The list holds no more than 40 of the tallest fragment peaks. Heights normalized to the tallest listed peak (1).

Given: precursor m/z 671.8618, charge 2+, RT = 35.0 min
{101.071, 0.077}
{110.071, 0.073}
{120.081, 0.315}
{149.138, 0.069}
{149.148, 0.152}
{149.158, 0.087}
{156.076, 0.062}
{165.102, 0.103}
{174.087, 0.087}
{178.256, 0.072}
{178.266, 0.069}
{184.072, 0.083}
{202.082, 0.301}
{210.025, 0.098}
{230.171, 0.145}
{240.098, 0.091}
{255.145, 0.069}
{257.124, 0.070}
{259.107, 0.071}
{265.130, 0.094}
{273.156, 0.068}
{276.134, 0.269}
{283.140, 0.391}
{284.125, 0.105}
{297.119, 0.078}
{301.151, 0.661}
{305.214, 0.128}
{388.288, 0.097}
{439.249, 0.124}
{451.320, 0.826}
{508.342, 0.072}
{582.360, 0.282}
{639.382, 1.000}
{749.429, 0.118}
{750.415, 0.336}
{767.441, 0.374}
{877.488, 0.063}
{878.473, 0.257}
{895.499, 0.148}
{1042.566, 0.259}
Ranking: {"NSVFQQGMK[TMTpro]": "99%"}
Formula: C52[13C]7H96N14[15N]2O17S; Monoisotopic mass: 1341.7036 Da; Error: +4.1 ppm; Intensity explained: 78%; Backbone bonds with an ion: 7 of 8; Order not fixed by the main ion series: N1-S2
Assigned peaks: Imm-Q at 101.071, Imm-F at 120.081, a2 at 174.087, b2-H2O at 184.072, b2 at 202.082, int QQ at 257.124, a3 at 273.156, int FQ at 276.134, b3-H2O at 283.140, b3-NH3 at 284.125, b3 at 301.151, tag ion at 305.214, y1 at 451.320, y2 at 582.360, y3 at 639.382, y4-H2O at 749.429, y4-NH3 at 750.415, y4 at 767.441, y5-NH3 at 878.473, y5 at 895.499, y6 at 1042.566

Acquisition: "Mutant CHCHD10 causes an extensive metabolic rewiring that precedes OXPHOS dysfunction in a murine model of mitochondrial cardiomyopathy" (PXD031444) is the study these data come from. Sample source (organism): Mus musculus. Sample details: material: heart. The proteins had been digested by trypsin. Spectra were recorded on Orbitrap Fusion Lumos using HCD fragmentation.